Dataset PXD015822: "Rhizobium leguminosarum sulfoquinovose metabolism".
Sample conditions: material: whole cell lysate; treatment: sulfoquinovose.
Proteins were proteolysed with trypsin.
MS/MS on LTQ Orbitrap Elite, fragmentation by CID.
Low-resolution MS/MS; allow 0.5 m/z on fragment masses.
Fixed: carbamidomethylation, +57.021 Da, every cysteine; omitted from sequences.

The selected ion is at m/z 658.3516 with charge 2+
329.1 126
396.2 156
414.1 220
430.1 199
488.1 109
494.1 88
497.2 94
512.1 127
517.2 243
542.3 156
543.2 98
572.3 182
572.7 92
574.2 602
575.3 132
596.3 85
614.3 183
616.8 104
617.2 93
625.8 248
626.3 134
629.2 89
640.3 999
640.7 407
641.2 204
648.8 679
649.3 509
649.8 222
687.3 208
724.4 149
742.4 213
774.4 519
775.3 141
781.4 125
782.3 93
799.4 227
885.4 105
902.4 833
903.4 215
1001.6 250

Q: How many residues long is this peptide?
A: Its length is 14 residues.

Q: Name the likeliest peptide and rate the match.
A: TAAAVQSLGSTGPR, confident, 99%

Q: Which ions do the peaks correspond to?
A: y3 = 329.1, b5-H2O = 396.2, b5 = 414.1, y4 = 430.1, y5 = 517.2, b6 = 542.3, y12++ = 572.3, y6 = 574.2, y6 M+1 = 575.3, b7 = 629.2, prec-H2O++ = 649.3, y7 = 687.3, b8-H2O = 724.4, b8 = 742.4, y8 = 774.4, y8 M+1 = 775.3, b9-H2O = 781.4, b9 = 799.4, y9-NH3 = 885.4, y9 = 902.4, y9 M+1 = 903.4, y10 = 1001.6

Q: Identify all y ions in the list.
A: y3, y4, y5, y6, y7, y8, y9, y10 and y12.

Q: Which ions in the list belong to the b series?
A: b5, b6, b7, b8 and b9.

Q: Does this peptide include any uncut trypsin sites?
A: None.

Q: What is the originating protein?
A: Alpha/beta hydrolase (HLI17_04140, A0A7Y2R1G6, Rhizobium laguerreae), residues 336 to 349.